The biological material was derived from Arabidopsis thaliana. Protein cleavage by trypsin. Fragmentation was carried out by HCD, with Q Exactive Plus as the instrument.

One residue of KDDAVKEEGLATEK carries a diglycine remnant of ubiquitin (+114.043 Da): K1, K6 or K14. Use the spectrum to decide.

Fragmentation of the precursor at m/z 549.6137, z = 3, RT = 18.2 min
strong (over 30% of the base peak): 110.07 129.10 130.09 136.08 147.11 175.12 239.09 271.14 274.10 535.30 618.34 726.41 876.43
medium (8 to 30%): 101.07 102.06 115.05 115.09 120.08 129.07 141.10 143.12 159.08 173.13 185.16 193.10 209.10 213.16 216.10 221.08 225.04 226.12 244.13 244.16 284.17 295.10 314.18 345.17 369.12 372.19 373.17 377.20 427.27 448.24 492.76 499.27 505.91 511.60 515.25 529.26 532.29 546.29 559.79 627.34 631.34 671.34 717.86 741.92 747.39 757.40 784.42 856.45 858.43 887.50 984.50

Ion evidence (b2 at 244.13, b5 at 529.26 and y9++ at 559.79) fits K6, not K1. y1 at 147.11, y6 at 618.34 and y8 at 876.43: consistent with K6, not with K14. The modified site is K6, giving KDDAVK[GG]EEGLATEK.

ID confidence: 0.99
Fragment assignments:
147.11: y1
377.20: y3
448.24: y4
618.34: y6
747.39: y7
876.43: y8
559.79: y9++
244.13: b2
529.26: b5
515.25: b8++
129.10: y1-H2O
130.09: y1-NH3
226.12: b2-H2O
102.06: Imm-E